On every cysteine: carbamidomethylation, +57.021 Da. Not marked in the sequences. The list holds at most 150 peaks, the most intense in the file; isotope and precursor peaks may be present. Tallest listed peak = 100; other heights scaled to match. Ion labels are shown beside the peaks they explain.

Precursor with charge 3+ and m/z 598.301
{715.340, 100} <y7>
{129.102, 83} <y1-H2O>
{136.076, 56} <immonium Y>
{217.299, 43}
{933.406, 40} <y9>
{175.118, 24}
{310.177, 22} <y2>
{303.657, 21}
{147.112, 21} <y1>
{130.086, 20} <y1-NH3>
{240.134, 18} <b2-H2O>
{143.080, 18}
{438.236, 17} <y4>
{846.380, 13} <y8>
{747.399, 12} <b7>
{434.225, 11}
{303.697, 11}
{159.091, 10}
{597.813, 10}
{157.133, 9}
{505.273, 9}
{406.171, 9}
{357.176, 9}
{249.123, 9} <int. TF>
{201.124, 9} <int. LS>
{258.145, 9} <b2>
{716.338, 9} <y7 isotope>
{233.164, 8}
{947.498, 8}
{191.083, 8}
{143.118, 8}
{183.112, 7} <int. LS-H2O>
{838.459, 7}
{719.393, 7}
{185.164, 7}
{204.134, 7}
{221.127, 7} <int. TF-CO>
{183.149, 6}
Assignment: EKTFIAGLSMGGYGAYK
How sure: near certain, 99%
Formula: C82H125N19O24S | Share of listed intensity explained: 64% | Source protein: Esterase family protein (IGS65_001445, A0AAX1K348) | Residues: 115-131 | Taxon: Streptococcus mutans | Residues the ladder does not order: E1-K2, T3-G7, G11-Y13, G14-A15

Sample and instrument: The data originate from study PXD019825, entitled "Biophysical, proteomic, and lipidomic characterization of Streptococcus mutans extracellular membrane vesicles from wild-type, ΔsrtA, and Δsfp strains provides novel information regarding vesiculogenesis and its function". Sampled organism(s): Streptococcus mutans serotype C. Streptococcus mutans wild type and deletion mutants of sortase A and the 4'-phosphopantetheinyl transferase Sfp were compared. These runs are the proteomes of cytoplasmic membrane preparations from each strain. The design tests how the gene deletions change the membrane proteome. Sample conditions: material: cytoplasmic membrane; medium: Terleckyj defined medium; genotype: wild type. Proteolysis: trypsin. What were the spectra measured on? Q Exactive HF.